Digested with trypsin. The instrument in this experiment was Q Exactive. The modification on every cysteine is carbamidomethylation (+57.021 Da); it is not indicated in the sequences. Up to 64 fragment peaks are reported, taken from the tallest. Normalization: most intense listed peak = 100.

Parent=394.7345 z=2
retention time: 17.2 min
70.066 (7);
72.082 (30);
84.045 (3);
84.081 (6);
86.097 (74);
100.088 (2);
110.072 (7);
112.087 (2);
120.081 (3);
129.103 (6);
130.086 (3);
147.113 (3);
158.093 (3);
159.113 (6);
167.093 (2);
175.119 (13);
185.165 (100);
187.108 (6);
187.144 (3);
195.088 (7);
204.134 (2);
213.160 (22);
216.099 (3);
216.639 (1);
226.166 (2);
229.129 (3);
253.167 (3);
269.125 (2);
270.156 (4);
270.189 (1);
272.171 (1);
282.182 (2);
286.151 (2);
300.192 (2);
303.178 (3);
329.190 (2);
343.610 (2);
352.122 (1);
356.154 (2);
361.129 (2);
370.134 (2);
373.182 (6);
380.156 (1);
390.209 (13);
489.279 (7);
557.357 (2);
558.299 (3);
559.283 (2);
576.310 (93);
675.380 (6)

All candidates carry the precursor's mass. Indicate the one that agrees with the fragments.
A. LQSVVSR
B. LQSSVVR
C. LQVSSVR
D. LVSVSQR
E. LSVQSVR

D.

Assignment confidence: 99%
Peak identities: a(2)+ (185.165) | y(5)+ (576.310) | L/I immonium (86.097) | V immonium (72.082) | b(2)+ (213.160) | y(3)+ (390.209) | y(1)+ (175.119) | y(4)+ (489.279) | int(VS-CO) (159.113) | y(6)+ (675.380) | y(3)-NH3+ (373.182) | int(VS) (187.108) | int(SQ) (216.099) | y(1)-NH3+ (158.093) | y(2)+ (303.178) | Q-NH3 immonium (84.045) | y(5)-H2O+ (558.299) | y(6)-H2O++ (329.190) | b(3)-H2O+ (282.182) | b(3)+ (300.192) | y(5)-NH3+ (559.283) | y(2)-NH3+ (286.151) | R-NH3 immonium (112.087)